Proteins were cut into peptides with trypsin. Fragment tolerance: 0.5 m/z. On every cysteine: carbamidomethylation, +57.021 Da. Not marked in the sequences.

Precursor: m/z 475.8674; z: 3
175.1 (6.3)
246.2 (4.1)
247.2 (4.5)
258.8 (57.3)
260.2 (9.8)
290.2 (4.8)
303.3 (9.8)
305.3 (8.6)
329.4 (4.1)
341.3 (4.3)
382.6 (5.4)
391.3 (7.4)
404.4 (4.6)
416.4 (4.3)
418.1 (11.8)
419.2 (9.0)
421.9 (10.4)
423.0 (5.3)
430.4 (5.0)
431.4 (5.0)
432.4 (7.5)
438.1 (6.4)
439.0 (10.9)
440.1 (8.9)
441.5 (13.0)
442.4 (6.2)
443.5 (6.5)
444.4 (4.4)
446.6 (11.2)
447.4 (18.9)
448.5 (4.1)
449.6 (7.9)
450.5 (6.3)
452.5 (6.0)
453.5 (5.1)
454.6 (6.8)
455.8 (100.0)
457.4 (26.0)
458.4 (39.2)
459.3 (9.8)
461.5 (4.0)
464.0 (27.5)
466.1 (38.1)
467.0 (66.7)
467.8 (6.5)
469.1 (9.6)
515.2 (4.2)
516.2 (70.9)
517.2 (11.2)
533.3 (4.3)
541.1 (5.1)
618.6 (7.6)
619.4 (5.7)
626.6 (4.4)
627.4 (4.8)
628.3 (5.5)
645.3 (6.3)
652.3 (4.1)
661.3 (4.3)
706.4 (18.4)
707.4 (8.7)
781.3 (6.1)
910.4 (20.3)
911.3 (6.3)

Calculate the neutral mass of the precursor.
Applying (m/z − 1.00728) × 3 yields 1424.580 Da.

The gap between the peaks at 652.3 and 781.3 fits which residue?
The separation is 129.0, consistent with glutamate (E) at residue mass 129.0.

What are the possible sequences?
1) NVHGEDEEPEDR | 0.99

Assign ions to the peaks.
y1 175.1
y4^2+ 258.8
y2 290.2
b8-H2O^2+ 446.6
b8^2+ 455.8
y4 516.2
y4 isotope 517.2
y5-H2O 627.4
y5-NH3 628.3
y5 645.3
b6 652.3
b7 781.3
b8 910.4
b8 isotope 911.3